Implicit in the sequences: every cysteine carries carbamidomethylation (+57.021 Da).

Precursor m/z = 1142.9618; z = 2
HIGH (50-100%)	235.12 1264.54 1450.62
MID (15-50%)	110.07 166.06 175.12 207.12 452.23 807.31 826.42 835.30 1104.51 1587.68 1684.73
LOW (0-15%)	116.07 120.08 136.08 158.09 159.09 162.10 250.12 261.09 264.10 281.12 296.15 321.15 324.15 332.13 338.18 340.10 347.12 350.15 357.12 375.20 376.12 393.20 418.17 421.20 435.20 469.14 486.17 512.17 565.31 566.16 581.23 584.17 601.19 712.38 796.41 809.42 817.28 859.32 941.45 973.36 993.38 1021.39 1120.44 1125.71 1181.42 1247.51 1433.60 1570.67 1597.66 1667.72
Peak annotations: y1 = 175.12; y2 = 338.18; y3 = 452.23; y4 = 565.31; y5 = 712.38; y6 = 826.42; y7 = 941.45; y8 = 1104.51; y9 = 1264.54; y10 = 1450.62; y11 = 1587.68; y12 = 1684.73; b3 = 357.12; b4 = 486.17; b5 = 601.19; b7 = 835.30; b8 = 1021.39; b9 = 1181.42; y1-NH3 = 158.09; y2-NH3 = 321.15; y3-NH3 = 435.20; y9-NH3 = 1247.51; y10-NH3 = 1433.60; y12-NH3 = 1667.72; b3-NH3 = 340.10; b4-NH3 = 469.14; b5-NH3 = 584.17; a7 = 807.31; a8 = 993.38; internal PH-CO = 207.12; internal PH = 235.12; internal ME = 261.09; internal HW-CO = 296.15; internal HW = 324.15; internal WC = 347.12; internal DPH = 350.15; internal NFI = 375.20; internal MED = 376.12; internal PHW = 421.20; internal PHWC = 581.23; internal PHWCYD = 859.32; imm H = 110.07; imm F = 120.08; imm Y = 136.08; imm W = 159.09
Likeliest peptide: (-17.03)-QNMEDPHWCYDNFINYR (confidence 0.99)
PTMs: cyclisation to pyroglutamate on the N-terminus
Chemical formula: C101H133N27O31S2
Calculated mass: 2283.9102 Da
Precursor mass error: -0.5 ppm
Backbone bonds with an ion: 14 of 16
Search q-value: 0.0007
Precursor neutral mass: 2283.909 Da
Order not shown by the fragments: Q1-M3

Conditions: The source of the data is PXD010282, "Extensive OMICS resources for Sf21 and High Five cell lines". Species in the dataset: Spodoptera frugiperda and Trichoplusia ni. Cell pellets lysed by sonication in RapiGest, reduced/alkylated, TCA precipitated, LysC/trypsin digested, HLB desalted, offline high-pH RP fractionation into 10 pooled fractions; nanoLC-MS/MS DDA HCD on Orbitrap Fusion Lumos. Sample conditions: strain: Sf21; material: cells; extract: tryptic peptides, high pH reversed-phase prefractionated; method: MaxQuant Andromeda peak list, HCD FTMS. The digestion used trypsin. Where isotope peaks gave a fragment's charge, it was converted to its singly charged m/z.